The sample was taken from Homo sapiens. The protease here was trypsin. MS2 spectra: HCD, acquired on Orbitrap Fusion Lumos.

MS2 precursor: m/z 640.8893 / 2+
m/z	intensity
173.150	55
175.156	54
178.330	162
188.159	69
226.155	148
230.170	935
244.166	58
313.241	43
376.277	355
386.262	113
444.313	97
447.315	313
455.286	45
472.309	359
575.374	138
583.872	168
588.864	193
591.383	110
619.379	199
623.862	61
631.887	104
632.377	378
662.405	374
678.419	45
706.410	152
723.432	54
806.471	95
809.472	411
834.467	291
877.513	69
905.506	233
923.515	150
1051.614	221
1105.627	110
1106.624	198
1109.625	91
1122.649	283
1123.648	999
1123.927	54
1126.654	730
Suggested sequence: NK[TMT6plex]FSQAK[TMT6plex], 0.99
Modifications: a TMT 6/10/11-plex tag on K2 and a TMT 6/10/11-plex tag on K7
Molecular formula: C52[13C]8H99N13[15N]2O15
Share of listed intensity explained: 56%
Cleavages seen: 6 of 6
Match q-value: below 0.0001
Protein: PSME3-interacting protein (PSME3IP1, Q9GZU8)
Species: Homo sapiens
Residues whose order the peaks leave open: none
Assignments: {"intact tag": 230.170, "y1": 376.277, "a2": 444.313, "y2": 447.315, "b2-NH3": 455.286, "b2": 472.309, "y3": 575.374, "y6++": 583.872, "a3": 591.383, "b3": 619.379, "parent-H2O++": 631.887, "parent-NH3++": 632.377, "y4": 662.405, "a4": 678.419, "b4": 706.410, "a5": 806.471, "y5": 809.472, "b5": 834.467, "a6": 877.513, "b6": 905.506}